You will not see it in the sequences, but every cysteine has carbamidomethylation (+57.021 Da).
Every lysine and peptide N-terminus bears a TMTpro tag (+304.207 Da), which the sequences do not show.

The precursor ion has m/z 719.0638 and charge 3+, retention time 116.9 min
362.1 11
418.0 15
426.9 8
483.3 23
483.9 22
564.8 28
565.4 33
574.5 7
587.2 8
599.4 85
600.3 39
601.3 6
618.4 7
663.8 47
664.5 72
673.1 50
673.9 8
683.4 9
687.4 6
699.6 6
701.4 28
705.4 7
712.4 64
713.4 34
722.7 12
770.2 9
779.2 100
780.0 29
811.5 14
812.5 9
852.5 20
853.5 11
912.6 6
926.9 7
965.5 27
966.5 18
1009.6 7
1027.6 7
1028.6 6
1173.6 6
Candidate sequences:
1. QNASFLYDTVLPVVER (confident)
Modifications: only the fixed ones
Formula: C92[13C]7H156N22[15N]2O29
Taxon: Rattus norvegicus
Residues the ladder does not order: Q1-A3, P12-R16
Ion assignments:
- 426.9: b_5^2
- 483.3: b_6^2
- 599.4: y_5
- 600.3: y_5 iso1
- 618.4: b_3
- 663.8: b_9-18^2
- 673.1: b_9^2
- 687.4: b_4-18
- 705.4: b_4
- 712.4: y_6
- 713.4: y_6 iso1
- 722.7: b_10^2
- 779.2: b_11^2
- 811.5: y_7
- 812.5: y_7 iso1
- 852.5: b_5
- 853.5: b_5 iso1
- 912.6: y_8
- 965.5: b_6
- 966.5: b_6 iso1
- 1009.6: y_9-18
- 1027.6: y_9
- 1173.6: y_10-17

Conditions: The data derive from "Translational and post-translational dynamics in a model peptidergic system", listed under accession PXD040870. Source species: Rattus norvegicus. Experimental condition: strain: Sprague Dawley; material: supraoptic nucleus (neuronal cell bodies); group: treatments mixed within TMT plex: control and 48 h water deprivation; fraction: 12. Digested with trypsin. MS2 spectra: CID, acquired on Orbitrap Fusion Lumos. Fragment tolerance: 0.5 m/z.